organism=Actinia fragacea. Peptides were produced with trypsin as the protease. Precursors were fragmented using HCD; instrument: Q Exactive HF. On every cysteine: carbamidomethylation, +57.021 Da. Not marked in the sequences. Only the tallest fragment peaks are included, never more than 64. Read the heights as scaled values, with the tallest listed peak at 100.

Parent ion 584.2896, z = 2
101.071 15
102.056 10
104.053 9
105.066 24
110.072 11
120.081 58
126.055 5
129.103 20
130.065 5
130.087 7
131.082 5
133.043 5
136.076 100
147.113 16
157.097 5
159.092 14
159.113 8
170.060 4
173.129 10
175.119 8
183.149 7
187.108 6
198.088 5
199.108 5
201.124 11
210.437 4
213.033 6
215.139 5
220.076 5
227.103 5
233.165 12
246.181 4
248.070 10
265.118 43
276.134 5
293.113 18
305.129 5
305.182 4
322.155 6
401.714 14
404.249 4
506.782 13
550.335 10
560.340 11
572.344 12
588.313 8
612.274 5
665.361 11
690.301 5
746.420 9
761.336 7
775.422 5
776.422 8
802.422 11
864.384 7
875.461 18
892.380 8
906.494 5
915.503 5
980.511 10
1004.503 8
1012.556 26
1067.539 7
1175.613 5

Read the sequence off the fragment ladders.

Taking the precursor at m/z 584.2896 with its charge of 2+, we get a neutral mass of 1166.565 Da.

y ladder, starting at 19.018 for water plus a proton, read from the C-terminus:
y1 147.113: +128.095 = K
y2 246.181: +99.068 = V
y? 560.340: +314.159 = a gap that fits K + W (order open)
y? 746.420: +186.080 = W
y? 875.461: +129.041 = E
y? 1004.503: +129.042 = E
Remaining mass between the last y ion and MH+: 163.07 = Y

The steps fix YEEW[314.159]VK, where a mass stands for residues that they leave open.

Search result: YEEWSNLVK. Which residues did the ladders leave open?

314.159: SNL, 314.159 by calculation
The peptide's calculated mass is 1166.561 Da.

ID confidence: very strong, 99%
Interpreted peaks: 147.113 = y1, 246.181 = y2, 560.340 = y5, 746.420 = y6, 875.461 = y7, 1004.503 = y8, 293.113 = b2, 129.103 = y1-H2O, 130.087 = y1-NH3, 265.118 = a2, 102.056 = immonium E, 136.076 = immonium Y, 159.092 = immonium W